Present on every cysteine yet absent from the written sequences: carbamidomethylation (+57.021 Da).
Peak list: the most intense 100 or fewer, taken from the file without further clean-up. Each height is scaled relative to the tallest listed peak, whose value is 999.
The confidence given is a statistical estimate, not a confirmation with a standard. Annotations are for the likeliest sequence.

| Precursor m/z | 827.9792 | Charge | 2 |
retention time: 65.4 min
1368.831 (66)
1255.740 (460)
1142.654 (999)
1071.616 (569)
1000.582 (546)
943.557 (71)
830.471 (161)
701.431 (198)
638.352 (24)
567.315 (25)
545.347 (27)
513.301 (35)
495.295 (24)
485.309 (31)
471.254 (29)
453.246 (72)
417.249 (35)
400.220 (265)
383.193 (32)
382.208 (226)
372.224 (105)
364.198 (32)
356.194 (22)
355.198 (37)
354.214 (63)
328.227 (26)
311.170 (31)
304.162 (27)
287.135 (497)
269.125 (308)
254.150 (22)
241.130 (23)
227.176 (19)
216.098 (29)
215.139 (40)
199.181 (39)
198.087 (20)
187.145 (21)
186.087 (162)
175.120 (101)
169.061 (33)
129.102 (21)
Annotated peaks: {"175.120": "y1 +R", "304.162": "y2 +E", "417.249": "y3 +L", "545.347": "y4 +K", "701.431": "y6 +GV", "830.471": "y7 +E", "943.557": "y8 +L", "1000.582": "y9 +G", "1071.616": "y10 +A", "1142.654": "y11 +A", "1255.740": "y12 +I", "1368.831": "y13 +L", "186.087": "b2 +AN", "287.135": "b3 +T", "400.220": "b4 +L", "513.301": "b5 +I", "169.061": "b2-NH3", "269.125": "b3-H2O", "382.208": "b4-H2O", "383.193": "b4-NH3", "495.295": "b5-H2O", "567.315": "b6-NH3", "638.352": "b7-NH3", "372.224": "a4", "485.309": "a5", "187.145": "internal TL-CO", "198.087": "internal NT-H2O", "199.181": "internal LI-CO", "215.139": "internal TL", "216.098": "internal NT", "227.176": "internal LI"}
Top hit: ANTLIAAGLEGVKLER (firm)
Molecular formula: C72H127N21O23; Error: +1.5 ppm; Explained intensity: 93%; Backbone bonds with an ion: 13 of 15; Observed mass: 1653.944 Da; Residues whose order the peaks leave open: A1-N2, G11-V12

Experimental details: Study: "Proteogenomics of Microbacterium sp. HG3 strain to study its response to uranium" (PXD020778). Species sampled: Microbacterium sp. Protease: trypsin. The measurements were made on Q Exactive HF.